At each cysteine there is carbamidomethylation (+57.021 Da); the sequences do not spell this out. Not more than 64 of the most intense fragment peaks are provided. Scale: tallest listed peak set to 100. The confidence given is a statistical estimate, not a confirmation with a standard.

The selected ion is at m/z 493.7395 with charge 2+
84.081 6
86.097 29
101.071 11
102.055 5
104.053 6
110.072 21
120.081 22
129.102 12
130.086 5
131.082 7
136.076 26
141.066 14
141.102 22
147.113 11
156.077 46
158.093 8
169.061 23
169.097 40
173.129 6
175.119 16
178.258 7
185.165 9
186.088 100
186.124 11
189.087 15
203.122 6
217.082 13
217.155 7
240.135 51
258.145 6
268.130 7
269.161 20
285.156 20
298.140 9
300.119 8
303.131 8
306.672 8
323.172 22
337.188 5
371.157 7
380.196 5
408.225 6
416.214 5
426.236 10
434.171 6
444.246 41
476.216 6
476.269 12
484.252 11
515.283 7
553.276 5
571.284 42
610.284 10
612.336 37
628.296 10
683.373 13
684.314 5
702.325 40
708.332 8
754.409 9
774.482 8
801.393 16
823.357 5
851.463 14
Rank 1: ANVMSSQLH - 99%
Chemical formula: C40H67N13O14S; Precursor error: -0.7 ppm; Explained intensity: 43%; Bonds covered: 6 of 8; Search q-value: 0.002; Neutral mass: 985.464 Da
Fragment ions: 86.097 [immonium L/I], 101.071 [immonium Q], 104.053 [immonium M], 110.072 [immonium H], 156.077 [y1], 158.093 [a2], 169.061 [b2-NH3], 186.088 [b2], 268.130 [b3-NH3], 269.161 [y2], 285.156 [b3], 303.131 [internal-SSQ], 380.196 [y3-NH3], 416.214 [internal-SSQL], 434.171 [internal-MSSQ], 484.252 [y4], 553.276 [y5-H2O], 571.284 [y5], 684.314 [y6-H2O], 702.325 [y6], 801.393 [y7]

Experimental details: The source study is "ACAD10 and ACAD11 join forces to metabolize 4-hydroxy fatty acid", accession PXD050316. This sample is of Homo sapiens origin. HA/SBP-tagged ACAD10 affinity-purified from HepG2 lysate with anti-HA or streptavidin beads; S-Trap digestion with trypsin/LysC; nano-LC reversed-phase C18 gradient; Orbitrap Fusion Lumos DDA with HCD, Orbitrap MS1/MS2; Proteome Discoverer Sequest search. Sample conditions: material: cell lysate affinity pull-down; extract: anti-HA pull-down. enzyme=trypsin. For these measurements the instrument was Orbitrap Fusion Lumos and fragmentation was done by HCD.